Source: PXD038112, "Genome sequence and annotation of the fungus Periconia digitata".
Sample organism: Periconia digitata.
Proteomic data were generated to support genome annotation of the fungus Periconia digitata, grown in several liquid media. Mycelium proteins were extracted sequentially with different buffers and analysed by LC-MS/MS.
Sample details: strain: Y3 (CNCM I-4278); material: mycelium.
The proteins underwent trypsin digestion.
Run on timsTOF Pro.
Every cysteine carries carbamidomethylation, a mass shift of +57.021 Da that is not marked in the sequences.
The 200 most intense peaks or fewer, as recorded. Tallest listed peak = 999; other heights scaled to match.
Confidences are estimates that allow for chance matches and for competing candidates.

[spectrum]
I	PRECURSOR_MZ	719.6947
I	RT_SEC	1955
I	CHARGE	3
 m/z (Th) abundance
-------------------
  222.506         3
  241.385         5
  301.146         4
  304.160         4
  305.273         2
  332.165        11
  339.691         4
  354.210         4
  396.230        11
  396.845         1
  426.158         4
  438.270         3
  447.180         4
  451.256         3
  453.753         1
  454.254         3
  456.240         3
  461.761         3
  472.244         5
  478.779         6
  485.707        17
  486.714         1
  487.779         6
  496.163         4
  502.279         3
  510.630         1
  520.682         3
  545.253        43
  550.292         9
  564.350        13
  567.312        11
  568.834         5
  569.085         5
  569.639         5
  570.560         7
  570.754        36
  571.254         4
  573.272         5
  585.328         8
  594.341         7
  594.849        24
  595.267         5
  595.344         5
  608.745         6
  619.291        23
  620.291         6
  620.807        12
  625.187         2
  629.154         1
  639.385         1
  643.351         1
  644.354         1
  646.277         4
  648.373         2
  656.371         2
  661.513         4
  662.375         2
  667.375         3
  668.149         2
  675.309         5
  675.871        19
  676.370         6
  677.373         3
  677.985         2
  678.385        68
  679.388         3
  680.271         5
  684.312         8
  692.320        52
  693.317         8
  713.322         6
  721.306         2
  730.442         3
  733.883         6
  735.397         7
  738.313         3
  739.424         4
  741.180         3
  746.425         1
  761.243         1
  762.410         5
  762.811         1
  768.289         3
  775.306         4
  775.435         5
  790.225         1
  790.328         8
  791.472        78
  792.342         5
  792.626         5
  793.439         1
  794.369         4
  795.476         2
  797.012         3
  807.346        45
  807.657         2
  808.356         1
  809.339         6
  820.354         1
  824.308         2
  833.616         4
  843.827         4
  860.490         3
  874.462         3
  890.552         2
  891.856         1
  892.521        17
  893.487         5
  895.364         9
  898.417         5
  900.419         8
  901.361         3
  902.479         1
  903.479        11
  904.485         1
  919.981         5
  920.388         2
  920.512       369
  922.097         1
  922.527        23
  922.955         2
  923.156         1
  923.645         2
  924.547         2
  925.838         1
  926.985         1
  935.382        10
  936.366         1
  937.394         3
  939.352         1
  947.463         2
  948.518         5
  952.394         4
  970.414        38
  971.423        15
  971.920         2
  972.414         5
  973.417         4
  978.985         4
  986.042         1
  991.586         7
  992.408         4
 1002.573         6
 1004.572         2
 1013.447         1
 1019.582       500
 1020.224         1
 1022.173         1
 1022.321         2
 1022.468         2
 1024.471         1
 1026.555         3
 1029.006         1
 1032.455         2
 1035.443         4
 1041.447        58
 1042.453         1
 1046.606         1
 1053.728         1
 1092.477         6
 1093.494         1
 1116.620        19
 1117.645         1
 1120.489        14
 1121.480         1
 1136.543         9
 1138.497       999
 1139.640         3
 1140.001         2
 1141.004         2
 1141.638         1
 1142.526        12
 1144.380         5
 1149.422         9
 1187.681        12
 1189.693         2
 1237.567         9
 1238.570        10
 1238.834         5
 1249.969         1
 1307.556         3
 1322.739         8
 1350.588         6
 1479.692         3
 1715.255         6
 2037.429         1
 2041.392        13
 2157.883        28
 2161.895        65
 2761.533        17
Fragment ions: y5 at 545.25; y6 +F at 692.32; y7 +D at 807.35; y8 +Y at 970.41; y8^2+ at 485.71; y9 +A at 1041.45; y10 +P at 1138.50; y11 +V at 1237.57; y11^2+ at 619.29; y13 +LE at 1479.69; b4 at 354.21; b6 +PL at 564.35; b7 +N at 678.39; b8 +L at 791.47; b9 +E at 920.51; b10 +V at 1019.58; b12 +PA at 1187.68; b12^2+ at 594.34; b13^2+ +Y at 675.87; y3-18 at 301.15; y7-17 at 790.33; y8-18 at 952.39; y10-18 at 1120.49; b9-17 at 903.48; b12-18^2+ at 585.33; a9 at 892.52; a10 at 991.59; PLNL internal at 438.27; NLEV internal at 456.24; PLNLE internal at 567.31; b13^2+ 13C at 676.37; b7 13C at 679.39; y6 13C at 693.32; y7 13C at 808.36; b9-17 13C at 904.49; y8 13C at 971.42; y9 13C at 1042.45; y11 13C at 1238.57
Putative peptide: KGPAPLNLEVPAYDFPEDGK (99%)
Molecular formula: C99H149N23O31; Theoretical neutral mass: 2156.0790 Da; Mass error: -7.7 ppm; Share of listed intensity explained: 77%; Backbone bonds with an ion: 11 of 19; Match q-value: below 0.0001; From protein: Cytochrome b-c1 complex subunit Rieske, mitochondrial (PDIGIT_LOCUS1940, A0A9W4U4J9); Position in protein: 214-233; Order taken from the database: K1-A4, P5-L6, P16-K20